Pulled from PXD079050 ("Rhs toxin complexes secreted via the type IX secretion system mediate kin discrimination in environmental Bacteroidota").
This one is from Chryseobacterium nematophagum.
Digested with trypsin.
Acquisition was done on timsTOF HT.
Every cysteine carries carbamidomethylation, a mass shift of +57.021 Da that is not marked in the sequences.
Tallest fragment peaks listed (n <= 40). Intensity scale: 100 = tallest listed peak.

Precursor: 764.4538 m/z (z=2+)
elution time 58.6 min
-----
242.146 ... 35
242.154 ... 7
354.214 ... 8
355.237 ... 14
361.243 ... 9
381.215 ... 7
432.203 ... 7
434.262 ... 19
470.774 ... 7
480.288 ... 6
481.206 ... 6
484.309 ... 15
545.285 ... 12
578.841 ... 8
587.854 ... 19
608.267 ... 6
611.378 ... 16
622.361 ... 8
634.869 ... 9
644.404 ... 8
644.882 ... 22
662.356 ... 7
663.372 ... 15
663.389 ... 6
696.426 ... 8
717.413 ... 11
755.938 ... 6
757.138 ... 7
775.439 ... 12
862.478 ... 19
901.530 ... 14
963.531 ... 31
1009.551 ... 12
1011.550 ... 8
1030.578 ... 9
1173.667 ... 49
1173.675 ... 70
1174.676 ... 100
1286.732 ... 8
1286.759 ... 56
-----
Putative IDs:
1. IQIPITSLVESSLK, probable
Modifications: none
Elemental formula: C69H122N16O22
Matched intensity: 56%
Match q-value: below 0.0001
Measured neutral mass: 1526.893 Da
Assigned peaks:
- b2, 242.15
- b3, 355.24
- y4, 434.26
- y5-H2O, 545.29
- int. PITSLV, 611.38
- y12-H2O++, 634.87
- precursor-NH3++, 755.94
- y8, 862.48
- y9, 963.53
- y11, 1173.68
- y11 iso1, 1174.68
- y12, 1286.76